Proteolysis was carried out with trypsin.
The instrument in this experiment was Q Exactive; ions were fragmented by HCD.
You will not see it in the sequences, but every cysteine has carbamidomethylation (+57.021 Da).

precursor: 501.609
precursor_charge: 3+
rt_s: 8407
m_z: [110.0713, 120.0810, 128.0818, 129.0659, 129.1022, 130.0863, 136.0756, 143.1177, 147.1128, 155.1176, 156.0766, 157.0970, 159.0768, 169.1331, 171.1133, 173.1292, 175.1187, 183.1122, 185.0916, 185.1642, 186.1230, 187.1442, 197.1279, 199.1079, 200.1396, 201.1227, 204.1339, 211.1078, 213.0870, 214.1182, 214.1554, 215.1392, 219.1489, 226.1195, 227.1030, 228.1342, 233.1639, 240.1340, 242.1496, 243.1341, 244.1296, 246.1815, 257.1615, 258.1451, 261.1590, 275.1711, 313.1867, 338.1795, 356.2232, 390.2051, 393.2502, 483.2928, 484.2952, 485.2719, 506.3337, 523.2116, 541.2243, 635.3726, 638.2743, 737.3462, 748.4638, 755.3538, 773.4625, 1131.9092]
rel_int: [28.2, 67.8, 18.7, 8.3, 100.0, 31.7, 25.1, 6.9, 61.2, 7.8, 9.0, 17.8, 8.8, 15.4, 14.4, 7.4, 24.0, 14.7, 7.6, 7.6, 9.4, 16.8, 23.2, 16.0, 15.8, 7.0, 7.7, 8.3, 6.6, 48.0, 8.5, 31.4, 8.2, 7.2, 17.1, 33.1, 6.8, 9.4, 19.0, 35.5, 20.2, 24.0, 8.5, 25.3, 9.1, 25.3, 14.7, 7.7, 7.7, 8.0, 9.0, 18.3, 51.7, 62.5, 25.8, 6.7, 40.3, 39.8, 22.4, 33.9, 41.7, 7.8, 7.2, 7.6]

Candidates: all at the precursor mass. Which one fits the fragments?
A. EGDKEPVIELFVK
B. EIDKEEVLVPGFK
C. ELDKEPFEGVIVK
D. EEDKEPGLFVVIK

Candidate A: EGDKEPVIELFVK. For the b and y ions, the match counts are 8 for A, 2 for B, 3 for C and 1 for D.

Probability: 99%
Ion assignments:
  120.0810 imm(F)
  129.1022 y1-H2O
  130.0863 y1-NH3
  147.1128 y1
  159.0768 a2
  197.1279 y3 2+
  246.1815 y2
  390.2051 int ELF
  393.2502 y3
  506.3337 y4
  541.2243 b5-H2O
  635.3726 y5
  638.2743 b6-H2O
  737.3462 b7-H2O
  748.4638 y6
  755.3538 b7